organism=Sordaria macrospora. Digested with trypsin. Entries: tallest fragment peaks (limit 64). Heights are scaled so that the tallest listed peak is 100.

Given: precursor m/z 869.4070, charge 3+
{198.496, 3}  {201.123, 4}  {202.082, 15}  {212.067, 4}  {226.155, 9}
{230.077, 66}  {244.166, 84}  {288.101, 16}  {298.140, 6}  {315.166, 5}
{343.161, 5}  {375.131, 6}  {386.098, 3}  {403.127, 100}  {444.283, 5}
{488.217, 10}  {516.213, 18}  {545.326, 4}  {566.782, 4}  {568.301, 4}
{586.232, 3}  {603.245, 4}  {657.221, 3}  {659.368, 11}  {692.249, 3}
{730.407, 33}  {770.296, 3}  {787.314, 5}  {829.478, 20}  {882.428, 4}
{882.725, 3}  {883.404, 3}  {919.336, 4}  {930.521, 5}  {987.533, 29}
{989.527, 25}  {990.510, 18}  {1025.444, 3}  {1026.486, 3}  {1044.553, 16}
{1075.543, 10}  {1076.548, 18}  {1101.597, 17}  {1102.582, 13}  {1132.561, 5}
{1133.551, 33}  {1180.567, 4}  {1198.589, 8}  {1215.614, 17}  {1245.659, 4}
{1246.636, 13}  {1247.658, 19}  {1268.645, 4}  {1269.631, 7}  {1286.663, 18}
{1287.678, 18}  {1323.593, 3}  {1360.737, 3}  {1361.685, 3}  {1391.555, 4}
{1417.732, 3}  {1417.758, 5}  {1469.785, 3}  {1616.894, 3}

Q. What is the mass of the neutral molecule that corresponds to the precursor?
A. The calculation (m/z − 1.00728) × 3 returns 2605.199 Da.

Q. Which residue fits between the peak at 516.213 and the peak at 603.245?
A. Delta = 87.032; match: serine (S) (residue mass 87.032).

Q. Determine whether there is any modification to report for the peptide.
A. Yes, the peptide is modified: acetylation on the N-terminus.

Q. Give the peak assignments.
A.
201.123: int(IS)
202.082: int(NS)
226.155: y2-H2O
230.077: int(ND)
244.166: y2
288.101: b2
315.166: int(NSL)
343.161: int(NDI)
375.131: a3
386.098: b3-NH3
403.127: b3
444.283: y4
488.217: a4
516.213: b4
545.326: y5
603.245: b5
659.368: y6
730.407: y7
829.478: y8
919.336: b8
930.521: y9
987.533: y10
1044.553: y11
1101.597: y12
1198.589: y13-NH3
1215.614: y13
1268.645: y14-H2O
1269.631: y14-NH3
1286.663: y14
1287.678: y14 isotope
1391.555: b13
1469.785: y16-NH3

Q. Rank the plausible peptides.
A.
- [Acetyl]-MNDISDNSSNSLANGGGTVANTSIPK, 99%

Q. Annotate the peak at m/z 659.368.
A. The peak at m/z 659.368 belongs to y6, i.e. the last 6 residues (NTSIPK), charge 1+.

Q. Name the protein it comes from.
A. 1,4-alpha-glucan-branching enzyme (SMACR_04163, A0A8S8ZS78), residues 1 to 26.

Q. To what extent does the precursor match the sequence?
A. Expected m/z 869.4048; deviation +2.5 ppm.

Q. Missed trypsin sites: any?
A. Count: 0.